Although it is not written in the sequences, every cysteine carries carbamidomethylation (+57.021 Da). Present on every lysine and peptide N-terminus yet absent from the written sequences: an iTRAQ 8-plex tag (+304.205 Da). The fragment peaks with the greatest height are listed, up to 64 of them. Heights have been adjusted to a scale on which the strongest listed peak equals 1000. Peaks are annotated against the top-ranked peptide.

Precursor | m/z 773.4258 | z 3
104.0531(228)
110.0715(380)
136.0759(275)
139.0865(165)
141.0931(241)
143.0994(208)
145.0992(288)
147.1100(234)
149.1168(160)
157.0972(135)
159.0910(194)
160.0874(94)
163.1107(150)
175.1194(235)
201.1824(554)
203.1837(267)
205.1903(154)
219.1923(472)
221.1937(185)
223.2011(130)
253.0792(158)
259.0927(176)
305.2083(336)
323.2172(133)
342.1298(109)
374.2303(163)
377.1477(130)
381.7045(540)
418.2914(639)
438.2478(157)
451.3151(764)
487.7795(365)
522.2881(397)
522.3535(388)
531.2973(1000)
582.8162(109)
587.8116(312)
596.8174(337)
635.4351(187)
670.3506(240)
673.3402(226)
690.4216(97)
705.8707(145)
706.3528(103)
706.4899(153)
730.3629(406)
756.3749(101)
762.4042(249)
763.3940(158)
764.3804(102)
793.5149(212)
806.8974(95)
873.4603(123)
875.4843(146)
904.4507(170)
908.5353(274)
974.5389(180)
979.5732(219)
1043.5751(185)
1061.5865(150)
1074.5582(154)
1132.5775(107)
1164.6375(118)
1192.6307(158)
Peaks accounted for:
y1: 451.3151
y2: 522.3535
y3: 635.4351
y5: 793.5149
y6: 908.5353
y7: 979.5732
b4: 762.4042
b4++: 381.7045
b5: 875.4843
b5++: 438.2478
b6++: 487.7795
b7: 1061.5865
b7++: 531.2973
b8: 1192.6307
b8++: 596.8174
b9++: 670.3506
b10++: 705.8707
b11++: 763.3940
b12++: 806.8974
b7-H2O: 1043.5751
b7-H2O++: 522.2881
b8-H2O++: 587.8116
a8: 1164.6375
imm M: 104.0531
Putative peptide: REGDIVSMFAN[Deamidated]SALAK
Chance of being right: 0.99
Molecular formula: C87[13C]14H168N26[15N]2O31S | Backbone bonds with an ion: 12 of 15 | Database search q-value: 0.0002 | Protein: UDP-glucose 4-epimerase (C7M84_014455, A0A423STC5) | Organism: Penaeus vannamei

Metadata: The biological material was derived from Penaeus vannamei. Proteins were cut into peptides with trypsin. Instrument for these spectra: Q Exactive HF.